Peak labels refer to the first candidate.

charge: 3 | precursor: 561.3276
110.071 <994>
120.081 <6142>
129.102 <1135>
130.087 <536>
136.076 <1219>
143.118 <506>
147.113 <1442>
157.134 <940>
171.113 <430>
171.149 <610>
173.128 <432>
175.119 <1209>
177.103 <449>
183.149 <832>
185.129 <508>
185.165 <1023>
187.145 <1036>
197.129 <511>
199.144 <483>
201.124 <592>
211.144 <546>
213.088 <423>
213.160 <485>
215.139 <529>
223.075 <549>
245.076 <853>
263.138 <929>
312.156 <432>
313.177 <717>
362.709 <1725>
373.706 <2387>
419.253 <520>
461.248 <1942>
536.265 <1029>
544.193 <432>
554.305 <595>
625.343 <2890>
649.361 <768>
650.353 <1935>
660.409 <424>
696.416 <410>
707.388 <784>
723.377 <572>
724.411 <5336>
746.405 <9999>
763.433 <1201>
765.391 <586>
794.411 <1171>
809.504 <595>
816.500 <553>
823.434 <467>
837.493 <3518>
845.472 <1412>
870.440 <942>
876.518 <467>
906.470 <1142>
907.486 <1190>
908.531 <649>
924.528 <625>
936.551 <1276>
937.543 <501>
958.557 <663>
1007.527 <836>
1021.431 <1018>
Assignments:
- y1, 175.119
- y4, 536.265
- y6, 746.405
- y6^2+, 373.706
- y7, 845.472
- y8, 958.557
- b6, 554.305
- b7, 625.343
- b7^2+, 313.177
- b8, 724.411
- b8^2+, 362.709
- b9, 837.493
- b9^2+, 419.253
- b8-NH3, 707.388
- a8, 696.416
- a9, 809.504
- int(AV-CO), 143.118
- int(AV), 171.113
- int(PL-CO), 183.149
- int(VL-CO), 185.165
- int(VP), 197.129
- int(PL), 211.144
- int(VL), 213.160
Possible peptides:
1. SRPAAAAVLVPLC(+45.99)LVR (99%)
PTMs: methylthio (MMTS) blocking on C13
Chemical formula: C74H132N22O18S2
Monoisotopic mass: 1680.9531 Da
Precursor error: +4.7 ppm
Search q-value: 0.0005
Species: Rattus norvegicus
Observed mass: 1680.961 Da
Residues the ladder does not order: S1-A6, P11-L12, C13-V15

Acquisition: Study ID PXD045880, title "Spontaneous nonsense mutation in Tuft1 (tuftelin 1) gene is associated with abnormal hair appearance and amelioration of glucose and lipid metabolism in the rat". Sampled organism(s): Rattus norvegicus. Conditions of this sample: strain: BXH6 recombinant inbred; material: liver; genotype: wild type. The digest was prepared with trypsin. The instrument was Orbitrap Exploris 480, and the fragmentation method was HCD.